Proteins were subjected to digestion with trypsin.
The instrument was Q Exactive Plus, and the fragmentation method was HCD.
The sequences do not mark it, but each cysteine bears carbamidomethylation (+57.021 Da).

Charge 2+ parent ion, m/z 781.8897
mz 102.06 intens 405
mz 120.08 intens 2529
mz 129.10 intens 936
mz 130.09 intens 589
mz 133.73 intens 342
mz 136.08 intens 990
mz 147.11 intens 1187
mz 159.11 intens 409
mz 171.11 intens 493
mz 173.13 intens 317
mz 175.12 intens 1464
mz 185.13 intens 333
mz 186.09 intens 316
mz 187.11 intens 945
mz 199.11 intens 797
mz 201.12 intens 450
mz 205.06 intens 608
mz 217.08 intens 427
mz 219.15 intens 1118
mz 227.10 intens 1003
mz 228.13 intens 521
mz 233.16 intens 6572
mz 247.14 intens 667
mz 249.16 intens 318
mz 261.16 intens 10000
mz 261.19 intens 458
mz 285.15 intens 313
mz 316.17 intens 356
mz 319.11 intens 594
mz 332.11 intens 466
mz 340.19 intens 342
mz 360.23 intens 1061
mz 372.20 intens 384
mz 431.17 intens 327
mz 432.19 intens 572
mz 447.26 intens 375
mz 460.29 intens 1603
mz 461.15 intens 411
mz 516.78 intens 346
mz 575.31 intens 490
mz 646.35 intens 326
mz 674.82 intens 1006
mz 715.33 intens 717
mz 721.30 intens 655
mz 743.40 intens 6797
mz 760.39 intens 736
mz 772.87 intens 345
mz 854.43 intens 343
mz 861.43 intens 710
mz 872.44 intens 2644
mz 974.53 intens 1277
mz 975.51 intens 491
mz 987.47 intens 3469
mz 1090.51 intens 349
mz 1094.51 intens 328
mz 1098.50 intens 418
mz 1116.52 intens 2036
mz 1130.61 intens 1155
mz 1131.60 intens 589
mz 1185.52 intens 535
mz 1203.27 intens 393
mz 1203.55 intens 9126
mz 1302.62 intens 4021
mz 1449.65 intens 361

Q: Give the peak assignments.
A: y1 = 175.12, y4 = 460.29, y5 = 575.31, y6 = 646.35, y7 = 743.40, y7^2 = 372.20, y8 = 872.44, y9 = 987.47, y10 = 1116.52, y11 = 1203.55, y12 = 1302.62, b2 = 261.16, b3 = 360.23, b4 = 447.26, y8-H2O = 854.43, y10-H2O = 1098.50, a2 = 233.16, int. VS-CO = 159.11, int. VS = 187.11, int. EP-CO = 199.11, int. SE = 217.08, int. FV-CO = 219.15, int. EP = 227.10, int. FV = 247.14, int. SED = 332.11, int. VSED = 431.17, int. SEDE = 461.15, imm E = 102.06, imm F = 120.08

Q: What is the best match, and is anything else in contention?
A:
* IFVSEDEPADSVVR (confident)

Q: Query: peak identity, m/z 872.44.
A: m/z 872.44 represents y8, namely the last 8 residues (EPADSVVR), charge 1+.

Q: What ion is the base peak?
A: For m/z 261.16, the assignment is b2: the first 2 residues (IF), charge 1+.

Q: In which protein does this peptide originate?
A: 30S ribosomal protein S21, chloroplastic (AXG93_3857s1320, A0A176W3B7), residues 94 to 107 (other genes whose proteins hold it: 1).

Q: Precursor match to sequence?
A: The calculated m/z equals 781.8885; accordingly, the error equals +1.6 ppm.